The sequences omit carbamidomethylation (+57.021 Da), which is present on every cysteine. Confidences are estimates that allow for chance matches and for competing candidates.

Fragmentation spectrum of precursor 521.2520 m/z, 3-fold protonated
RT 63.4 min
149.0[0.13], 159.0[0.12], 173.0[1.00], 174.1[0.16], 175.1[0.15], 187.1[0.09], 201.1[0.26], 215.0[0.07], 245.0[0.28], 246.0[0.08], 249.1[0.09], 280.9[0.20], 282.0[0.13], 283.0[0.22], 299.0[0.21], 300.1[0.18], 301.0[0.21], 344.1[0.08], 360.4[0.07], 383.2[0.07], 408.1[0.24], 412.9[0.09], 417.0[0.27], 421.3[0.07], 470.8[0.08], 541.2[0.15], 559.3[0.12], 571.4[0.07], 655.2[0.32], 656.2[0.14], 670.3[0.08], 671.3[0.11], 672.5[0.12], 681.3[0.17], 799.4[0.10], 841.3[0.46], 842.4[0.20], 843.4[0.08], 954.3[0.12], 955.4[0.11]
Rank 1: SIDEYLWNSAHAR [99%]
Modifications: none; Molecular formula: C69H100N20O22; Calculated mass: 1560.7321 Da; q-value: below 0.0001; Order not fixed by the main ion series: S1-I2, D3-E4, S9-A10, H11-R13
Ions assigned: 159.0 W immonium | 173.0 a2 | 201.1 b2 | 383.2 y3 | 421.3 y7^2+ | 541.2 y5 | 559.3 y9^2+ | 655.2 y6 | 656.2 y6 M+1 | 681.3 y11^2+ | 841.3 y7 | 842.4 y7 M+1 | 954.3 y8

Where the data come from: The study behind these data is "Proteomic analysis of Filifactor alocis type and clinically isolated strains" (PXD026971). Sample species: Filifactor alocis. Sample conditions: material: cells; medium: fastidious anaerobe agar; time: 3 days; extract: tryptic digest (PreOmics iST). Protease used: trypsin. MS instrument: Orbitrap Fusion | fragmentation: HCD. MS2 resolution: low (0.5 m/z tolerance).